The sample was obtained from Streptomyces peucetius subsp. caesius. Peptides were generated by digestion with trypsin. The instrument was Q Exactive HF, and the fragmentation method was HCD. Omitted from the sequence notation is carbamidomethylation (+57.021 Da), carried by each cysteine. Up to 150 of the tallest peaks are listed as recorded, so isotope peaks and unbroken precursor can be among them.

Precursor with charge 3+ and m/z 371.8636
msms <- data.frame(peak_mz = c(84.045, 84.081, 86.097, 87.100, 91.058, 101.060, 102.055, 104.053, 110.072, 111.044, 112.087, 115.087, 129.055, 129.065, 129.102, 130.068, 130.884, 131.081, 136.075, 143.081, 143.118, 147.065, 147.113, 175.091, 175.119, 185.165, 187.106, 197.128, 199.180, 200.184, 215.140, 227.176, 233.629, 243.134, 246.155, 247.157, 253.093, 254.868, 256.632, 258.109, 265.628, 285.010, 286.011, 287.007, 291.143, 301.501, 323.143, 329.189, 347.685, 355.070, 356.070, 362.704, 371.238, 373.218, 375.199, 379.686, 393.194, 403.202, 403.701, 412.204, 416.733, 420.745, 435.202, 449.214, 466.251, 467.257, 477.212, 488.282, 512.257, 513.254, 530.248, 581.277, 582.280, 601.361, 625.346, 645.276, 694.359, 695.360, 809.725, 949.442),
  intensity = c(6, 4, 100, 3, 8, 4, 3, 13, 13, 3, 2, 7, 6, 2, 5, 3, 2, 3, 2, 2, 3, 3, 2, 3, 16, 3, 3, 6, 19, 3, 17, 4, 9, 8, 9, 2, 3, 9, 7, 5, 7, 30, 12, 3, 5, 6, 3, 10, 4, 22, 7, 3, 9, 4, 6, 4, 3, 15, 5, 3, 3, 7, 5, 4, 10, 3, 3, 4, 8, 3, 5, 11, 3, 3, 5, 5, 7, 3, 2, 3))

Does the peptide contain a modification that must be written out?
Yes, modified as follows: oxidation on M8.

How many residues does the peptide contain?
Residue count: 9.

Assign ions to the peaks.
m/z 175.119: y1
m/z 393.194: y3
m/z 530.248: y4
m/z 265.628: y4(2+)
m/z 645.276: y5
m/z 323.143: y5(2+)
m/z 379.686: y6(2+)
m/z 227.176: b2
m/z 466.251: y4-CH4SO
m/z 233.629: y4-CH4SO(2+)
m/z 581.277: y5-CH4SO
m/z 291.143: y5-CH4SO(2+)
m/z 694.359: y6-CH4SO
m/z 347.685: y6-CH4SO(2+)
m/z 435.202: y7-H2O(2+)
m/z 199.180: a2
m/z 84.045: imm. E-H2O
m/z 86.097: imm. L/I
m/z 102.055: imm. E
m/z 104.053: imm. M
m/z 110.072: imm. H
m/z 112.087: imm. R-NH3
m/z 87.100: imm. L/I+i
m/z 200.184: a2+i
m/z 467.257: y4-CH4SO+i
m/z 582.280: y5-CH4SO+i
m/z 695.360: y6-CH4SO+i

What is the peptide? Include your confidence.
IIEIDHAM[Oxidation]R
Posterior probability: 99%
Lower-ranked matches: none

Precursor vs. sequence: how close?
+3.7 ppm, based on a calculated m/z of 371.8622.

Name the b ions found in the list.
b2.

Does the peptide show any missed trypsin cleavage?
No missed sites.

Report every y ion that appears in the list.
y1, y3, y4, y5 and y6.